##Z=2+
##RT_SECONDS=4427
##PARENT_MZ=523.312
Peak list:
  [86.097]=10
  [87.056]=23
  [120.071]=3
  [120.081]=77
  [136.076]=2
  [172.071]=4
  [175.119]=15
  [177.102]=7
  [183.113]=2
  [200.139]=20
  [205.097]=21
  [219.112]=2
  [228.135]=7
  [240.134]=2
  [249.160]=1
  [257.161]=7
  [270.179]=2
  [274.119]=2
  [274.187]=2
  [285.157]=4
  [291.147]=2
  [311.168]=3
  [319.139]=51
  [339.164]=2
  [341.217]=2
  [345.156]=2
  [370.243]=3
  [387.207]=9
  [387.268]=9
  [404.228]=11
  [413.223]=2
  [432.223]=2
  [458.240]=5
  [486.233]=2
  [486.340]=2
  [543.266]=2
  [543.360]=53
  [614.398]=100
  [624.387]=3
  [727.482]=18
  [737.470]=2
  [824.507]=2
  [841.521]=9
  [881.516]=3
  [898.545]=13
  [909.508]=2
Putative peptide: FGNIAGVIVR, very strong
Modifications: none; Chemical formula: C48H80N14O12; Calculated mass: 1044.6080 Da; Matched intensity: 91%; Bonds covered: 9 of 9; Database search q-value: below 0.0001; Neutral mass: 1044.609 Da
Peak identities:
imm(L/I): 86.097
imm(N): 87.056
imm(F): 120.081
internal GN: 172.071
y1+: 175.119
a2+: 177.102
internal NI-CO: 200.139
b2+: 205.097
internal NI: 228.135
y2-NH3+: 257.161
internal GVI: 270.179
y2+: 274.187
internal GNI: 285.157
a3+: 291.147
b3+: 319.139
internal IAGV: 341.217
y3-NH3+: 370.243
y3+: 387.268
a4+: 404.228
b4+: 432.223
b5-NH3+: 486.233
y4+: 486.340
y5+: 543.360
y6+: 614.398
y7+: 727.482
y8+: 841.521
y9-NH3+: 881.516
y9+: 898.545

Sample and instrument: The sample material stems from Microbacterium sp. Peptides were generated by digestion with trypsin. Spectra were acquired on Q Exactive HF.